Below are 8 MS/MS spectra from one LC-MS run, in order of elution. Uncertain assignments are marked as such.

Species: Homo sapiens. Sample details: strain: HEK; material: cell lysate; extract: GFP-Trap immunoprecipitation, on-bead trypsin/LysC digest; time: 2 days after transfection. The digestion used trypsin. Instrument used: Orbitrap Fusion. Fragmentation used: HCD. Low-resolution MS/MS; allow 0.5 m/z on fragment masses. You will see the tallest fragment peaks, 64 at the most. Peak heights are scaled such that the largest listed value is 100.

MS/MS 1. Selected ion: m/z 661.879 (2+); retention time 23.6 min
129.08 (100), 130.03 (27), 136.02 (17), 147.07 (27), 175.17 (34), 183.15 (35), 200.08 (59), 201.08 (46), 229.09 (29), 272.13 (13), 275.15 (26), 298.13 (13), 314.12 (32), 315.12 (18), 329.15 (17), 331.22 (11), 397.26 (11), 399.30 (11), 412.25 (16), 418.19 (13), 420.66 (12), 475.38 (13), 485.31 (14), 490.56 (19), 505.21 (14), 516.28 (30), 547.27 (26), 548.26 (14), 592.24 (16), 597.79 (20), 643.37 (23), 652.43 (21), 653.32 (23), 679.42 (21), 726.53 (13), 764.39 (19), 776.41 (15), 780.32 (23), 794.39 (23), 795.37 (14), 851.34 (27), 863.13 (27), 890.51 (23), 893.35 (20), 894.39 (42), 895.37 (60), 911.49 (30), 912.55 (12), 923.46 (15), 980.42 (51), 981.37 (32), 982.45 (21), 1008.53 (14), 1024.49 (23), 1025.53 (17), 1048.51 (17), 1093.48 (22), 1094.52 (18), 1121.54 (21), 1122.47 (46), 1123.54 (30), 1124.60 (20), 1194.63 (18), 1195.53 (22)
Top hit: KAVIFCLSADKK (prob. 90%)
Protein match: Destrin (DSTN, P60981)
Protein's organism: Homo sapiens
Precursor neutral mass: 1321.743 Da
Fragment ions:
y1-18	129.08
y1	147.07
b2-17	183.15
b2	200.08
y2	275.15
y6^2	331.22
b4	412.25
y5	548.26
y11^2	597.79
y6-18	643.37
y7	764.39
y8-18	893.35
y8-17	894.39
y8	911.49
y8 M+1	912.55
y9	1024.49
y9 M+1	1025.53
b10	1048.51
y10	1123.54
y10 M+1	1124.60
y11	1194.63

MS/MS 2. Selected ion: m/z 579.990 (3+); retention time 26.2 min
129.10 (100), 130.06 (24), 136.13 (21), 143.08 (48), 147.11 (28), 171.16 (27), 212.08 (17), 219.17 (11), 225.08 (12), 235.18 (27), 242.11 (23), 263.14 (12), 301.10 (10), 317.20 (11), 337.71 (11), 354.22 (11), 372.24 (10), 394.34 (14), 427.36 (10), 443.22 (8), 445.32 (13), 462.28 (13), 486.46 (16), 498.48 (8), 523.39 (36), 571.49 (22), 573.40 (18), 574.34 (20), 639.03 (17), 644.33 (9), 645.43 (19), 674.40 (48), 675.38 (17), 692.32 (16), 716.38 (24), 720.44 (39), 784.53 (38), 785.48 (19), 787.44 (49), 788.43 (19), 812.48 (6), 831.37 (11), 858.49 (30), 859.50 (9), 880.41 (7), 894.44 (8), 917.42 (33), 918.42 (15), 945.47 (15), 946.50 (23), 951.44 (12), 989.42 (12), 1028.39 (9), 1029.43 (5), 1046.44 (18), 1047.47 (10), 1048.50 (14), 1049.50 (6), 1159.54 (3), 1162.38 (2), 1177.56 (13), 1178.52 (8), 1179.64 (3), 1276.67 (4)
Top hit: AVKYVECSALTQKGLK (prob. 90%)
Protein match: Cell division control protein 42 homolog (CDC42, P60953)
Protein's organism: Homo sapiens
Precursor neutral mass: 1736.948 Da
Fragment ions:
y1-18	129.10
Y immonium	136.13
a2	143.08
y1	147.11
b2	171.16
y2-18	242.11
y3	317.20
y6^2	337.71
y7^2	394.34
y4-18	427.36
y4	445.32
b4	462.28
y14^3	523.39
y5	573.40
y12^2	639.03
y6	674.40
y6 M+1	675.38
y13^2	720.44
y14^2	784.53
y7	787.44
y7 M+1	788.43
y8	858.49
y8 M+1	859.50
b8	880.41
y9	945.47
b9	951.44
y10	1048.50
y10 M+1	1049.50
y11-18	1159.54
y11	1177.56
y11 M+1	1178.52
y12	1276.67

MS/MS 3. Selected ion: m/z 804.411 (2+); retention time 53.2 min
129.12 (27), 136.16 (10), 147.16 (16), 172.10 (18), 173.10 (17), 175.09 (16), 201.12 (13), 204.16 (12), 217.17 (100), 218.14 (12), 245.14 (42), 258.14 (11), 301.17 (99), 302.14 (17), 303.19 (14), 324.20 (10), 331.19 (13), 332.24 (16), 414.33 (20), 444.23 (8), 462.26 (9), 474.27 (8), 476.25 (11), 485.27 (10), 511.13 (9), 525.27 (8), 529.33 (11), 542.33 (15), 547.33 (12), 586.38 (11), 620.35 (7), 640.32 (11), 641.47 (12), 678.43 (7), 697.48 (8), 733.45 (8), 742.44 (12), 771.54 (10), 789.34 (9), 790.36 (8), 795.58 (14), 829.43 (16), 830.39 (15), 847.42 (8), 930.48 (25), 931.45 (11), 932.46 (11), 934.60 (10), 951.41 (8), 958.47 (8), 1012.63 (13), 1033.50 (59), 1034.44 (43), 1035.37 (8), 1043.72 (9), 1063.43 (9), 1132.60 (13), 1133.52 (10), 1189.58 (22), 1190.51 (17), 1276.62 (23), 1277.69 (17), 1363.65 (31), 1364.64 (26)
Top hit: MLSSGVCTSTVQLPGK (prob. 90%)
Protein match: Retinol dehydrogenase 11 (RDH11, Q8TC12)
Protein's organism: Homo sapiens
Precursor neutral mass: 1606.807 Da
Fragment ions:
y1-18	129.12
y1	147.16
y2	204.16
a2	217.17
b2	245.14
y3	301.17
b3	332.24
y4	414.33
b5	476.25
y5-17	525.27
y5	542.33
a6	547.33
y6	641.47
b7	678.43
y7	742.44
precursor-18^2	795.58
y8	829.43
y9	930.48
y9 M+1	931.45
y10	1033.50
y10 M+1	1034.44
y11	1132.60
y11 M+1	1133.52
y12	1189.58
y12 M+1	1190.51
y13	1276.62
y13 M+1	1277.69
y14	1363.65
y14 M+1	1364.64

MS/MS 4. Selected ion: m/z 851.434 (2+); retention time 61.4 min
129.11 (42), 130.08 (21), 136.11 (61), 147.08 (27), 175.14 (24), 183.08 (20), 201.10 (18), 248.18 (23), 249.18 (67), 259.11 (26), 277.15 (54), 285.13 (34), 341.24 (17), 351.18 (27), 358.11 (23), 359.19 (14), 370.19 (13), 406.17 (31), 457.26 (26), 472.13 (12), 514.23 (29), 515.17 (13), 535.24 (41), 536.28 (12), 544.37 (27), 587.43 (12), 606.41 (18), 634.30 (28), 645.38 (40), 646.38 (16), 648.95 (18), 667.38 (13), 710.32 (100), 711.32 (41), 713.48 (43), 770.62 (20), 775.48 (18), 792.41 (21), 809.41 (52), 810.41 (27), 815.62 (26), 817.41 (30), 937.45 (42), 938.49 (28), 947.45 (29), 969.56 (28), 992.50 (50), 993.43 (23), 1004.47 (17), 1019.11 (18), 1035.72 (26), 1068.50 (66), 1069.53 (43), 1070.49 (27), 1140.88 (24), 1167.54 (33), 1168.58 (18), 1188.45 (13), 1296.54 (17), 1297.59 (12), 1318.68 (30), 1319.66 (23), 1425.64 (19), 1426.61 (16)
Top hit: YLEEVMKVPVYCTK (prob. 90%)
Protein match: Phosphoacetylglucosamine mutase (PGM3, O95394)
Protein's organism: Homo sapiens
Precursor neutral mass: 1700.853 Da
Fragment ions:
y1-18	129.11
y1	147.08
y2	248.18
a2	249.18
b2-18	259.11
b2	277.15
y3	351.18
b3	406.17
y4	514.23
y4 M+1	515.17
b4	535.24
b4 M+1	536.28
b5	634.30
y11^2	648.95
y6	710.32
y6 M+1	711.32
y12^2	713.48
y7-17	792.41
y7	809.41
y7 M+1	810.41
y8	937.45
y8 M+1	938.49
b8	992.50
b8 M+1	993.43
y9	1068.50
y9 M+1	1069.53
y10	1167.54
y10 M+1	1168.58
y11	1296.54
y11 M+1	1297.59
y12	1425.64
y12 M+1	1426.61

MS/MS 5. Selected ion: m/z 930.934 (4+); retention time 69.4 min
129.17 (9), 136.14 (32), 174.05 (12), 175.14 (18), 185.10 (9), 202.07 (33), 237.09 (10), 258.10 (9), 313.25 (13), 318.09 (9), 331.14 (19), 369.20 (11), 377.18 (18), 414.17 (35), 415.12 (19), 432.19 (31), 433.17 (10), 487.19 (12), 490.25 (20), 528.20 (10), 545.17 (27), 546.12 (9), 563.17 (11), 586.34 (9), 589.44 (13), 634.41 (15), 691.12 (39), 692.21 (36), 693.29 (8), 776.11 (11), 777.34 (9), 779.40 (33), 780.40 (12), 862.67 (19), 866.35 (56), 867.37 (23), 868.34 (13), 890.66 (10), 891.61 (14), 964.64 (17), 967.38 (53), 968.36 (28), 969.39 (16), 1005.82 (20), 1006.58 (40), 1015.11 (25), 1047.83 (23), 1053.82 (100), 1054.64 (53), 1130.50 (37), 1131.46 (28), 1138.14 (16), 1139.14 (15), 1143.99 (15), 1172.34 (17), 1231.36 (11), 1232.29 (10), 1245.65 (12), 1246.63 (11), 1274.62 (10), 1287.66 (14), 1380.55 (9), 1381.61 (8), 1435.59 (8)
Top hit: NSETMPPPTHTAFSGHHLPFVGFTYTSSCVLSDR (prob. 90%)
Protein match: Serine/threonine-protein kinase MRCK alpha (CDC42BPA, Q5VT25)
Protein's organism: Homo sapiens
Precursor neutral mass: 3719.707 Da
Fragment ions:
Y immonium	136.14
a2	174.05
y1	175.14
b2-17	185.10
b2	202.07
b3	331.14
y3	377.18
b4-18	414.17
b4	432.19
b4 M+1	433.17
y4	490.25
b5-18	545.17
b5-18 M+1	546.12
b5	563.17
y5	589.44
y7	779.40
y7 M+1	780.40
y8	866.35
y8 M+1	867.37
y9	967.38
y9 M+1	968.36
y18^2	1015.11
y29^3	1053.82
y10	1130.50
y10 M+1	1131.46
b21^2	1143.99
b22^2	1172.34
b23^2	1245.65
y13	1435.59

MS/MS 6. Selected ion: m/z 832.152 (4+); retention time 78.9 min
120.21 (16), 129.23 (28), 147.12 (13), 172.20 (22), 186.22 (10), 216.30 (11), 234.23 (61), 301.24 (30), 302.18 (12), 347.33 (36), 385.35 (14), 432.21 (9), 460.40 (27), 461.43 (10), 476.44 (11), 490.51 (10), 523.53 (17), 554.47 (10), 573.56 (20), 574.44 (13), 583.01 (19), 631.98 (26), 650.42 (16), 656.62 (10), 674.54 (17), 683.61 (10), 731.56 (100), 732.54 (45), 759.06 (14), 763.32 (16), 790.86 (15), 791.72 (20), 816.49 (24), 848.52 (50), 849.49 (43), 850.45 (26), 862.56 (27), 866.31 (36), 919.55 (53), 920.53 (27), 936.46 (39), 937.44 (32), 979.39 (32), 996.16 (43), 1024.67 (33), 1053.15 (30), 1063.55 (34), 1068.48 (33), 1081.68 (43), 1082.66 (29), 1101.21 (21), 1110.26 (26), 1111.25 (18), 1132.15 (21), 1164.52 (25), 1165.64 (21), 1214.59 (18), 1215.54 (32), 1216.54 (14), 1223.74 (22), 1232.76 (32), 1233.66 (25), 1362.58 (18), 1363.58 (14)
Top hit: KEAESCDCLQGFQLTHSLGGGTGSGMGTLLISK (prob. 45%) / KEAESCDCLQGFQLTHSLGGGTGSGMGTLLLSK (prob. 45%)
Leucine and isoleucine cannot be told apart here.
Precursor neutral mass: 3324.579 Da
Fragment ions for the leading candidate:
F immonium	120.21
y1	147.12
y2	234.23
a3	301.24
y3	347.33
y4	460.40
y4 M+1	461.43
b9^2	490.51
b10^2	554.47
y5	573.56
b11^2 or y12^2	583.01
y6	674.54
b19^3	683.61
y7	731.56
y7 M+1	732.54
b7	763.32
y8	862.56
b8	866.31
y9	919.55
y9 M+1	920.53
b9	979.39
b18^2	996.16
b19^2	1024.67
b20^2	1053.15
y11	1063.55
b21^2 or y22^2	1081.68
y23-18^2	1101.21
y23^2	1110.26
b22^2	1132.15
b11	1164.52
b11 M+1	1165.64
b25-18^2	1223.74
b25^2	1232.76

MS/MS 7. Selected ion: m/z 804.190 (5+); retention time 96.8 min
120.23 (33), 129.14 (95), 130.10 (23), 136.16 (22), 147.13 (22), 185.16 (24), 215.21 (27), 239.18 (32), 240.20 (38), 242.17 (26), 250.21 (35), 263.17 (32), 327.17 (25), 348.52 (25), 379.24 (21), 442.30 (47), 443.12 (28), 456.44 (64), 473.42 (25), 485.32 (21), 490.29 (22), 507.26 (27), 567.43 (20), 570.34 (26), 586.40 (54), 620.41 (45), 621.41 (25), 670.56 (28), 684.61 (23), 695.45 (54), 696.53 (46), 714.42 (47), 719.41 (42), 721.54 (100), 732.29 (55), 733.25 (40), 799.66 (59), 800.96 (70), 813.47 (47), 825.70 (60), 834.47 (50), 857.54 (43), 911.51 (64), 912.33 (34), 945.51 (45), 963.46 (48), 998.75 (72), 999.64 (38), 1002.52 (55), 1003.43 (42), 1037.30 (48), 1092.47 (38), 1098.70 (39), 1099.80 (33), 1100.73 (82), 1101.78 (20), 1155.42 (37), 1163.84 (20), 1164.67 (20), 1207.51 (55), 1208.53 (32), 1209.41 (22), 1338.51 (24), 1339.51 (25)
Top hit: FDLHSSSHIDTLLEREDVTLKELMDEEDVLQECK (prob. 90%)
Protein match: Serine/threonine-protein phosphatase 6 regulatory subunit 3 (PPP6R3, Q5H9R7)
Protein's organism: Homo sapiens
Precursor neutral mass: 4015.914 Da
Fragment ions:
F immonium	120.23
y1-18	129.14
y1	147.13
y2	250.21
b2	263.17
y3	379.24
b8^2	456.44
a4	485.32
y4-17	490.29
y4	507.26
b10^2	570.34
y5	620.41
y6	719.41
precursor-18^5	800.96
b21^3	813.47
y7	834.47
b8 or y15^2	911.51
y8	963.46
b17^2 or y25^3	998.75
y9	1092.47
b19^2	1098.70
b20^2	1155.42
y10	1207.51
y10 M+1	1208.53
y11	1338.51

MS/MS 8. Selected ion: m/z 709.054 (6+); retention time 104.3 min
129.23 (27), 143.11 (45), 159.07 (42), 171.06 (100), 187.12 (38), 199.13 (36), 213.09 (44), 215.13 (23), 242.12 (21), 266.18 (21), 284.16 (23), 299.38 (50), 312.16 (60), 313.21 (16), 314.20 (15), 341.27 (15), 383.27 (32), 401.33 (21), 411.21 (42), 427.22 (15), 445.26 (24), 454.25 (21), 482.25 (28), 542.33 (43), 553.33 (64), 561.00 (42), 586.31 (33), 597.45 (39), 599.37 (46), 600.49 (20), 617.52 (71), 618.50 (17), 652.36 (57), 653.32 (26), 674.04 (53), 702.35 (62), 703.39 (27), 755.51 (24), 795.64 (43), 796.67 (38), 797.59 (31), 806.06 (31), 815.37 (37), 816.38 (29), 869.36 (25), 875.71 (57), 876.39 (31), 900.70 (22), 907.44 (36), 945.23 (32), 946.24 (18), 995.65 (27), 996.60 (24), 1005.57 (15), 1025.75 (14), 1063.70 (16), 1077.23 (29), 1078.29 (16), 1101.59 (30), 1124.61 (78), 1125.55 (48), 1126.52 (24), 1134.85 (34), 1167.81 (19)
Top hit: VAAPDVVVPTLDTVRHEALLYTWLAEHKPLVLCGPPGSGK (prob. 90%)
Protein match: Cytoplasmic dynein 1 heavy chain 1 (DYNC1H1, Q14204)
Protein's organism: Homo sapiens
Precursor neutral mass: 4248.280 Da
Fragment ions:
a2	143.11
W immonium	159.07
b2	171.06
b3	242.12
y5-18	427.22
y5	445.26
b5	454.25
y6	542.33
b6	553.33
y7	599.37
y7 M+1	600.49
b7	652.36
b7 M+1	653.32
y8	702.35
y8 M+1	703.39
y16^2	795.64
y9	815.37
b17^2	900.70
y18^2	945.23
y19^2	995.65
y20^2	1077.23
y12	1124.61
y12 M+1	1125.55
y31^3	1134.85